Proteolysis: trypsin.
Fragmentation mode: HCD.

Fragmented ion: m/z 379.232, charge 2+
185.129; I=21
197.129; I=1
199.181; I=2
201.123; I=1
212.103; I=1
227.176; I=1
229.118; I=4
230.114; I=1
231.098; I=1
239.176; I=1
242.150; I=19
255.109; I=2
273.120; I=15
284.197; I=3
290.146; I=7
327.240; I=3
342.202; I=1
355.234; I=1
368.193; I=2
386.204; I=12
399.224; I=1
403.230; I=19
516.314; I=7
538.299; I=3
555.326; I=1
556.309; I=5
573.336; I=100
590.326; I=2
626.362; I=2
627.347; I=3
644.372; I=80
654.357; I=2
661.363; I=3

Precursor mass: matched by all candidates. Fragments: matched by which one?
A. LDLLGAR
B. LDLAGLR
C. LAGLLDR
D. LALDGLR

LAGLLDR (C).

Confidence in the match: 99%
Ions assigned: 573.34 y(5), 644.37 y(6), 185.13 b(2), 403.23 y(3), 242.15 b(3), 273.12 y(2)-NH3, 386.20 y(3)-NH3, 516.31 y(4), 290.15 y(2), 556.31 y(5)-NH3, 229.12 internal LD, 284.20 internal GLL, 327.24 a(4), 627.35 y(6)-NH3, 199.18 internal LL-CO, 626.36 y(6)-H2O, 399.22 internal GLLD, 201.12 internal LD-CO, 355.23 b(4), 227.18 internal LL, 555.33 y(5)-H2O, 342.20 internal LLD